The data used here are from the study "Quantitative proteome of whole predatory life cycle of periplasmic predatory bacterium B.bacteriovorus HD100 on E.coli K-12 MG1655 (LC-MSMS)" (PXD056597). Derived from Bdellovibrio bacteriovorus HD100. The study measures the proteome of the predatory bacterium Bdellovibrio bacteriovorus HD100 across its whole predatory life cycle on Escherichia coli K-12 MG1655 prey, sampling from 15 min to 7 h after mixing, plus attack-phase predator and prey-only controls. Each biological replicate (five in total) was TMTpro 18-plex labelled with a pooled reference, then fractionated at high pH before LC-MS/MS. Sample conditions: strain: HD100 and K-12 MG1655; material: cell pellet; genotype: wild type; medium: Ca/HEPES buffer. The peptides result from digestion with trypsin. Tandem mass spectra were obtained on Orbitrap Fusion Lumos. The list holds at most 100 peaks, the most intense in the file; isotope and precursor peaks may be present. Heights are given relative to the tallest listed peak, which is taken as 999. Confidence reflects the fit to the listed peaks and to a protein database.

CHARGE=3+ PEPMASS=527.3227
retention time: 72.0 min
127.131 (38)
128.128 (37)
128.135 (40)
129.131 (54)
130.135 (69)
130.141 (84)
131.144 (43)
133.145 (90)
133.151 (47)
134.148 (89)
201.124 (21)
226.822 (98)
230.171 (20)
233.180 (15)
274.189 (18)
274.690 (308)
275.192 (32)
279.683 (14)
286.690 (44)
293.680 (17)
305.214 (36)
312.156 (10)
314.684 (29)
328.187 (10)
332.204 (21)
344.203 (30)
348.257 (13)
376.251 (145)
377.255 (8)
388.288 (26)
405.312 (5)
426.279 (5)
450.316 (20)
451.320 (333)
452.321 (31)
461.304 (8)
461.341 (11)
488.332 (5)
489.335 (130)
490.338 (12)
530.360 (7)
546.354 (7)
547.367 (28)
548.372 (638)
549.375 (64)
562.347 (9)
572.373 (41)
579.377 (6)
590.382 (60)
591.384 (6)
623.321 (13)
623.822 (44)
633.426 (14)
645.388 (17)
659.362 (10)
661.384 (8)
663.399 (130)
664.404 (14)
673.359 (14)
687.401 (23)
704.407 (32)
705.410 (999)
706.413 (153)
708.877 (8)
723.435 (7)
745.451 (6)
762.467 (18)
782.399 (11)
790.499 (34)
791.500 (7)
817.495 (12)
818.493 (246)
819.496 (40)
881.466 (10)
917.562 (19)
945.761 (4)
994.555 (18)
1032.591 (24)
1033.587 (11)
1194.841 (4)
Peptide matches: {"(+304.21)-ALTDIVDPK(+304.21)": "confident, 99%"}
Mass error: -1.0 ppm
Bond coverage: 8 of 8
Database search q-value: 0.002
Protein: DNA-directed RNA polymerase subunit beta (rpoB, Q6MJ09)
Measured neutral mass: 1578.946 Da
Residues whose order the peaks leave open: none
Assignments: 127.131 reporter | 128.128 reporter | 128.135 reporter | 129.131 reporter | 130.135 reporter | 130.141 reporter | 131.144 reporter | 133.145 reporter | 133.151 reporter | 134.148 reporter | 274.690 y2²⁺ | 275.192 y2²⁺ M+1 | 305.214 whole tag | 312.156 int VDP | 328.187 int DIV | 332.204 y3²⁺ | 348.257 a1 | 376.251 b1 | 377.255 b1 M+1 | 451.320 y1 | 452.321 y1 M+1 | 461.341 a2 | 489.335 b2 | 490.338 b2 M+1 | 530.360 y2-H2O | 548.372 y2 | 549.375 y2 M+1 | 572.373 b3-H2O | 590.382 b3 | 591.384 b3 M+1 | 645.388 y3-H2O | 663.399 y3 | 664.404 y3 M+1 | 687.401 b4-H2O | 705.410 b4 | 706.413 b4 M+1 | 762.467 y4 | 790.499 a5 | 791.500 a5 M+1 | 818.493 b5 | 819.496 b5 M+1 | 917.562 b6 | 1032.591 b7 | 1033.587 b7 M+1